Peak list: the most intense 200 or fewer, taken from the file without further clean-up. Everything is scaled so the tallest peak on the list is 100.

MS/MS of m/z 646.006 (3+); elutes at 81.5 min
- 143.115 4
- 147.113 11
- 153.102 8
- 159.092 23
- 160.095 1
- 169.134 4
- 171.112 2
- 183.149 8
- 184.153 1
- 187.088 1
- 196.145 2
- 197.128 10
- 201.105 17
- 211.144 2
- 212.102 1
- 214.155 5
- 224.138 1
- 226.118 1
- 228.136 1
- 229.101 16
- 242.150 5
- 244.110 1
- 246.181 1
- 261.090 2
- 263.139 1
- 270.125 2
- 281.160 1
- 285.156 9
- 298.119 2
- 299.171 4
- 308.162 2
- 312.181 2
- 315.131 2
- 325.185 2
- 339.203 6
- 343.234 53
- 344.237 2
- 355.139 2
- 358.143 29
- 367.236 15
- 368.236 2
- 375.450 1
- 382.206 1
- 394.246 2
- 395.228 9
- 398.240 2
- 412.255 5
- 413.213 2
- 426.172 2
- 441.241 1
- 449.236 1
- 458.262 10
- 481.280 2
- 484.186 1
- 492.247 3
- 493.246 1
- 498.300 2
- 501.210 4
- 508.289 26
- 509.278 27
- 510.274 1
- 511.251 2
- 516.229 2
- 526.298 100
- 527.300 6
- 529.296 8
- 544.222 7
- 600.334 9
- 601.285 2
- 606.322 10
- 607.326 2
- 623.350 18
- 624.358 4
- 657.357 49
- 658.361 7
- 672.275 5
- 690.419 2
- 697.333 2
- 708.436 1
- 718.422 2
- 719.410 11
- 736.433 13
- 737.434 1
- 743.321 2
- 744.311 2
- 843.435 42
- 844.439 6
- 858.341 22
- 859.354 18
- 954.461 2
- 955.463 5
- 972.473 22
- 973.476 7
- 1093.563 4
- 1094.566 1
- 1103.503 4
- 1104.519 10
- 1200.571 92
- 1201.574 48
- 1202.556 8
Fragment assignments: y1 (147.113); y2 (246.181); y3 (343.234); y4 (458.262); y5 (529.296); y6 (600.334); y7 (657.357); y8 (843.435); y9 (972.473); y11 (1200.571); b2 (242.150); b3 (299.171); b4 (412.255); b5 (526.298); b6 (623.350); b7 (736.433); b10 (1093.563); y8-H2O++ (413.213); y9-H2O (954.461); b2-H2O (224.138); b3-H2O (281.160); b4-H2O (394.246); b4-NH3 (395.228); b5-H2O (508.289); b6-NH3 (606.322); b7-H2O (718.422); b7-NH3 (719.410); a2 (214.155); a5 (498.300); a7 (708.436); internal PV-CO (169.134); internal IG (171.112); internal PL-CO (183.149); internal PV (197.128); internal PM-CO (201.105); internal PL (211.144); internal NP (212.102); internal IN (228.136); internal PM (229.101); internal WG (244.110); internal ME (261.090); internal GIN (285.156); internal GAAD (315.131); internal INP (325.185); internal PME (358.143); internal GINP (382.206); internal IGIN (398.240); internal PMEW (544.222); internal PMEWGA (672.275); W immonium (159.092); W immonium M+1 (160.095); internal PL-CO M+1 (184.153); y3 M+1 (344.237); b5 M+1 (527.300); b6-NH3 M+1 (607.326); b6 M+1 (624.358); y7 M+1 (658.361); b7 M+1 (737.434); y8 M+1 (844.439); y9 M+1 (973.476); b10 M+1 (1094.566); y11 M+1 (1201.574)
Sequence: QIGINPLPMEWGAADPVK (high)
Modified residues: none
Molecular formula: C88H138N22O25S
Monoisotopic mass: 1934.9924 Da
Matched intensity: 81%
Bond coverage: 15 of 17
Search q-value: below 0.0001
Protein match: GTP cyclohydrolase II (SMACR_07018, A0A8S8ZCW7)
Protein's organism: Sordaria macrospora
Precursor neutral mass: 1934.996 Da
Order not fixed by the main ion series: Q1-I2, P8-M9

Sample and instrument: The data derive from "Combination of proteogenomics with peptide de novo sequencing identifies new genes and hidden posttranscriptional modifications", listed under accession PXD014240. The sample was obtained from Sordaria macrospora. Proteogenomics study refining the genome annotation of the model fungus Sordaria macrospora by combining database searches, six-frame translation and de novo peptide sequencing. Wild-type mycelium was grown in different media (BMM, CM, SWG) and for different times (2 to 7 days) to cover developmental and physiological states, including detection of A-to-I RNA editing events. Sample details: strain: R19027 (wild type); genotype: wild type; genome: PRJNA391581; material: mycelium; time: 7 days; medium: BMM liquid medium; method: trypsin digestion, pH 8. The proteins had been digested by trypsin.